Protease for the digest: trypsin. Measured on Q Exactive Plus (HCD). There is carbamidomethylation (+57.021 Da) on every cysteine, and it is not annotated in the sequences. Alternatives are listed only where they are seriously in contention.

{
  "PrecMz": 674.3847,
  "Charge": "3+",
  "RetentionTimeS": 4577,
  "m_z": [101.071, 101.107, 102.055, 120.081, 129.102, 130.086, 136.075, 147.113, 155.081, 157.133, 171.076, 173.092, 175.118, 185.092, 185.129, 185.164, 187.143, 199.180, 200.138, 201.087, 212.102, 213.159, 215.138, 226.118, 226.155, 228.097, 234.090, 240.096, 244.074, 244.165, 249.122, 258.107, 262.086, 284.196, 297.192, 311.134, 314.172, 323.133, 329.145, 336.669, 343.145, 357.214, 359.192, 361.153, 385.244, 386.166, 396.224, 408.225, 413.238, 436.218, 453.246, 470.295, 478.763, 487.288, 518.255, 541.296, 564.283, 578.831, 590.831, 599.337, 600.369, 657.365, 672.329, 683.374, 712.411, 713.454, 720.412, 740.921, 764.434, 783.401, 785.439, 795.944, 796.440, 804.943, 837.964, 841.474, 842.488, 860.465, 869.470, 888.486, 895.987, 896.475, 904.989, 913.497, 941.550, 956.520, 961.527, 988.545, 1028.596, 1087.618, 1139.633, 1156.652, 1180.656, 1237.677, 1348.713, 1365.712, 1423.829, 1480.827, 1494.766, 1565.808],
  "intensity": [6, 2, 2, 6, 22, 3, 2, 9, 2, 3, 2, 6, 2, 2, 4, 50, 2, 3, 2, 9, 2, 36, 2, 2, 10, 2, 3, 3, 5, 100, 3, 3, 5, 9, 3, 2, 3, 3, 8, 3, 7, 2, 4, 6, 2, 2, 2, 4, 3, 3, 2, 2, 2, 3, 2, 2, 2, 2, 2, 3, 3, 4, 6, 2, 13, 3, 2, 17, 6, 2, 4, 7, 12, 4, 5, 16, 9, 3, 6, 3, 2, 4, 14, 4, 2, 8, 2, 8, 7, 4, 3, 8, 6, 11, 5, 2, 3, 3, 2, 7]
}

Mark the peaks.
101.071  imm Q
101.107  imm K
102.055  imm E
129.102  y1-H2O+
130.086  y1-NH3+
147.113  y1+
155.081  int(GP)
157.133  int(LA-CO)
173.092  int(AE-CO)
185.129  int(LA)
185.164  a2+
201.087  int(AE)
212.102  int(GPG)
213.159  b2+
226.155  y2-H2O+
240.096  int(EQ-H2O)
244.165  y2+
258.107  int(EQ)
284.196  b3+
311.134  int(AEQ-H2O)
314.172  int(LAE)
329.145  int(AEQ)
357.214  int(LKD)
359.192  y3+
385.244  a4+
386.166  int(AEQG)
396.224  int(PGIQ)
413.238  b4+
470.295  int(LLKD)
487.288  y4+
541.296  b5+
578.831  y10++
600.369  y5+
712.411  y13++
713.454  y6+
740.921  y14++
795.944  y15-H2O++
796.440  y15-NH3++
804.943  y15++
842.488  y7+
860.465  y16-H2O++
869.470  y16++
895.987  y17-H2O++
896.475  y17-NH3++
904.989  y17++
961.527  y18++
1028.596  y9+
1139.633  y10-NH3+
1156.652  y10+
1480.827  y14+

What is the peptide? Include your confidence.
VLAEQGPGIQSVELLKDPK
Probability: 90%
Alternative assignments: none